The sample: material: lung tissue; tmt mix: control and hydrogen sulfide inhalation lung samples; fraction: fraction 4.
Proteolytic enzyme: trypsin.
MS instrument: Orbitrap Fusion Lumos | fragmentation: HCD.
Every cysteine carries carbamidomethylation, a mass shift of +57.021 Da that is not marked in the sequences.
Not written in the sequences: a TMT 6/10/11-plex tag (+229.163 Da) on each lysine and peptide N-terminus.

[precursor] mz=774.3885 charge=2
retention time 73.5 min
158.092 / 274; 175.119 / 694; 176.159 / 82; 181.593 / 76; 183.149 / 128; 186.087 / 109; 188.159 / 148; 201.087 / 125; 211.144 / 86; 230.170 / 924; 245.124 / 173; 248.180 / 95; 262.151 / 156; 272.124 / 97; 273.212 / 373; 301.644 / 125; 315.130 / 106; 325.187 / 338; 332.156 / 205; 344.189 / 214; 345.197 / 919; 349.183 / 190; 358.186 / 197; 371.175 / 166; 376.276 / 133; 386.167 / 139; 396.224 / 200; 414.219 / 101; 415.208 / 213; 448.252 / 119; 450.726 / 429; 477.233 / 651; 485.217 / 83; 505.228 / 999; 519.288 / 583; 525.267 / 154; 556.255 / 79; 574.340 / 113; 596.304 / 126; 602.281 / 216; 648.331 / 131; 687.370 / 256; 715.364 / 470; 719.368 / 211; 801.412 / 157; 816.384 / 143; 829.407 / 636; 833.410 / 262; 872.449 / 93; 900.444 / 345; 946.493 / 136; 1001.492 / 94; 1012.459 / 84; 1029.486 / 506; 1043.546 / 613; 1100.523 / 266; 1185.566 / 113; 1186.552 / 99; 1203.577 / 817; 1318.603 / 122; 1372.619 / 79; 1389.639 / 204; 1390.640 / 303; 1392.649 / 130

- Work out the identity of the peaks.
  175.12 y1 +R; 262.15 y2 +S; 349.18 y3 +S; 448.25 y4 +V; 519.29 y5 +A; 648.33 y6 +E; 719.37 y7 +A; 833.41 y8 +N; 946.49 y9 +L; 1043.55 y10 +P; 1203.58 y11 +C; 345.20 b1 +D; 505.23 b2 +C; 602.28 b3 +P; 715.36 b4 +L; 829.41 b5 +N; 900.44 b6 +A; 1029.49 b7 +E; 1100.52 b8 +A; 158.09 y1-NH3; 245.12 y2-NH3; 332.16 y3-NH3; 816.38 y8-NH3; 1185.57 y11-H2O; 1186.55 y11-NH3; 1012.46 b7-NH3; 477.23 a2; 687.37 a4; 801.41 a5; 872.45 a6; 1001.49 a7; 183.15 PL-CO internal; 186.09 NA internal; 201.09 AE internal; 211.14 PL internal; 272.12 AEA internal; 315.13 NAE internal; 325.19 PLN internal; 371.18 CPL internal; 386.17 NAEA internal; 396.22 PLNA internal; 485.22 CPLN internal; 525.27 PLNAE internal; 596.30 PLNAEA internal; 230.17 intact tag

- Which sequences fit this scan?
  DCPLNAEAVSSR
Confidence: 0.99

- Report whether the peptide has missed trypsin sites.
  Zero.

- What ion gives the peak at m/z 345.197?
  The signal at m/z 345.197 corresponds to b1, namely the first residue (D), charge 1+.